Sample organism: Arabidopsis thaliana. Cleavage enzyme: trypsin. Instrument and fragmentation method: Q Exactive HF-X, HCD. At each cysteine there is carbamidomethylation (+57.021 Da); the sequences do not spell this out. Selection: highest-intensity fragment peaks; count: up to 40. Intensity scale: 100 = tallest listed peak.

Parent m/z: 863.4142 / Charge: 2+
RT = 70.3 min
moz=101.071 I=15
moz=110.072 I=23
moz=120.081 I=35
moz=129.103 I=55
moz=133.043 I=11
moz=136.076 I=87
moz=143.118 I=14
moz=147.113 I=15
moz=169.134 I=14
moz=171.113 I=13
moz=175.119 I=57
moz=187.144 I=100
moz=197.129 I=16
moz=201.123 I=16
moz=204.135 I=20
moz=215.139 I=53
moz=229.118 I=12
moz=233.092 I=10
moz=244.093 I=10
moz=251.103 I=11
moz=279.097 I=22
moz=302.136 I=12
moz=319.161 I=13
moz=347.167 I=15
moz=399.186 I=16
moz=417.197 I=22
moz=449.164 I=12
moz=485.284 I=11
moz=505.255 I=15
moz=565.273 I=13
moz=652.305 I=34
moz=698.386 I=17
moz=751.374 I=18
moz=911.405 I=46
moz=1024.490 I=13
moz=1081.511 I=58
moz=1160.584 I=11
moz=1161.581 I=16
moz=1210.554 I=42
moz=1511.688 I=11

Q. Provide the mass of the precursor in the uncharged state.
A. Result 1724.814 Da; calc: (m/z − 1.00728) × 2.

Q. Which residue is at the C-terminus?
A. R = arginine.

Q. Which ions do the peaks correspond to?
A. 120.081 imm F, 133.043 imm C(cam), 143.118 internal-GL-CO, 171.113 internal-GL, 175.119 y1, 187.144 a2, 197.129 b2-H2O, 201.123 internal-LS, 215.139 b2, 229.118 internal-VE, 244.093 internal-AGD, 302.136 internal-SDV, 347.167 y3, 399.186 b4-H2O, 417.197 b4, 565.273 y5, 652.305 y6, 751.374 y7, 911.405 y8, 1024.490 y9, 1081.511 y10, 1210.554 y11, 1511.688 y14

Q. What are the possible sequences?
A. TLSDVEGLCVSFAGDR
Probability: 90%

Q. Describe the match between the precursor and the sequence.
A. The expected m/z is 863.4093, making the error +5.7 ppm.

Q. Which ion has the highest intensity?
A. The identity of the m/z 187.144 peak is a2: the first 2 residues (TL), charge 1+, minus CO.

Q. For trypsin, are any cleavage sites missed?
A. None were missed.